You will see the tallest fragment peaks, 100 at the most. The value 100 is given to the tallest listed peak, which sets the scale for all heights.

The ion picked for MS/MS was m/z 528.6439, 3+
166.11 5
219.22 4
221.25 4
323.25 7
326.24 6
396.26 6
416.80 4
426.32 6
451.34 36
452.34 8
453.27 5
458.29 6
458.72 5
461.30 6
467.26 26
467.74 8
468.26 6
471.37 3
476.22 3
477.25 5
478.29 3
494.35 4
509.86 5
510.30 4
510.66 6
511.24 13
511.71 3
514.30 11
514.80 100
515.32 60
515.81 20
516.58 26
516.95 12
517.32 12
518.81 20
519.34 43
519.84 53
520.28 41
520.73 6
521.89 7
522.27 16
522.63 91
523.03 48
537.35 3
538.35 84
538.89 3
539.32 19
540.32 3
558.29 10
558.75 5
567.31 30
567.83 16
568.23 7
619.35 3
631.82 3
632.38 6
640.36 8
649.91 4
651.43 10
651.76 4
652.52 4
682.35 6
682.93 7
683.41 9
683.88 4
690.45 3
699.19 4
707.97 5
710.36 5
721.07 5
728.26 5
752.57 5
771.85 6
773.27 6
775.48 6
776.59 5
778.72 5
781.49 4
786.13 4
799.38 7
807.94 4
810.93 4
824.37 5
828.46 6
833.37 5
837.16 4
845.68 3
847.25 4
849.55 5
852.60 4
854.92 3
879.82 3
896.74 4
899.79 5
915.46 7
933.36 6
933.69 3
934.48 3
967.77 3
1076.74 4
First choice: (itraq8)-GVDAQGTLSK(itraq8), almost certain
Chemical formula: C54[13C]14H118N18[15N]2O22; Precursor error: -2.6 ppm; Matched intensity: 35%; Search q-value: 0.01; Residues whose order the peaks leave open: G1-V2, D3-Q5
Assignments:
ion	m/z
y1 +K(itraq8)	451.34
y2 +S	538.35
y3 +L	651.43
y4 +T	752.57
b2 +(itraq8)-GV	461.30
b5 +DAQ	775.48
b7++ +GT	467.26
b9++ +LS	567.31
b8-H2O++	514.80
b3-H2O or b9-H2O++	558.29
precursor-H2O+++	522.63
y1 13C	452.34

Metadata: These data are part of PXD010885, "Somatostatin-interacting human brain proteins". Biological source: Homo sapiens. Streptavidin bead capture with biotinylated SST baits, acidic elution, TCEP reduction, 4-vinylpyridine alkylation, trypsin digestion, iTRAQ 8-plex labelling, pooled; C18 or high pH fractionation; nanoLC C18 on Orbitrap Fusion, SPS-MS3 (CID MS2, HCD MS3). For digestion, trypsin was used. Peptides were fragmented with CID and the spectra were recorded on Orbitrap Fusion ETD. Fragment tolerance: 0.5 m/z.